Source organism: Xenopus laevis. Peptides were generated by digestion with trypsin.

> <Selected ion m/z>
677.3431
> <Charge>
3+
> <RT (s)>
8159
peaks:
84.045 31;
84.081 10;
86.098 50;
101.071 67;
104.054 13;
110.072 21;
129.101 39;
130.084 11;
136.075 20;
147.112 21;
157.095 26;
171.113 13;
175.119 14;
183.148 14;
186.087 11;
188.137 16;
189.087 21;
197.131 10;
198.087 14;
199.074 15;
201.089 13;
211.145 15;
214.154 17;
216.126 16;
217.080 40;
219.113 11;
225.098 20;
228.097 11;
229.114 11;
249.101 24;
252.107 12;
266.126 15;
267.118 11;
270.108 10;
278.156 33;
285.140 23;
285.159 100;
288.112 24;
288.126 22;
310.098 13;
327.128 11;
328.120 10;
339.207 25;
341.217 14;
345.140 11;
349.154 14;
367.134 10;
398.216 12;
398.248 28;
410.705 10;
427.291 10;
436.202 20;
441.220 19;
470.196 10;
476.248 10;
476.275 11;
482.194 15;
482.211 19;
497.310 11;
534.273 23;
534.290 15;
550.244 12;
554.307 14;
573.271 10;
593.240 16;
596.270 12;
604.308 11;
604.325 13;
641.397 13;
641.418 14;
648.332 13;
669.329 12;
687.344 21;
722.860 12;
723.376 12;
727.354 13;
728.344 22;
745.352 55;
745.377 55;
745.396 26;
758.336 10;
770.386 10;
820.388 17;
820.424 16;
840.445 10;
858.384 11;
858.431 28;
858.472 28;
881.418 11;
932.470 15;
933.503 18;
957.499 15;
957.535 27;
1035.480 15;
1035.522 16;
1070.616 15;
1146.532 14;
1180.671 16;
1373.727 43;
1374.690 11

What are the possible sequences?
1. LGQSEAAPLQHQTDIYMK (prob. 0.99)

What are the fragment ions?
101.071 imm Q | 86.098 imm L/I | 1373.727 y11 | 129.101 y1-H2O | 278.156 y2 | 84.045 imm E-H2O | 110.072 imm H | 147.112 y1 | 687.344 y11++ | 136.075 imm Y | 441.220 y3 | 1035.480 y8 | 1146.532 y9-NH3 | 554.307 y4 | 171.113 b2 | 104.054 imm M | 669.329 y5 | 722.860 y12++ | 130.084 y1-NH3 | 881.418 y7-NH3 | 573.271 y9-H2O++ | 770.386 y6 | 84.081 imm K-NH3

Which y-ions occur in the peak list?
y1, y2, y3, y4, y5, y6, y8, y11 and y12.

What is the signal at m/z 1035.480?
m/z 1035.480 is due to y8, that is, the last 8 residues (HQTDIYMK), charge 1+.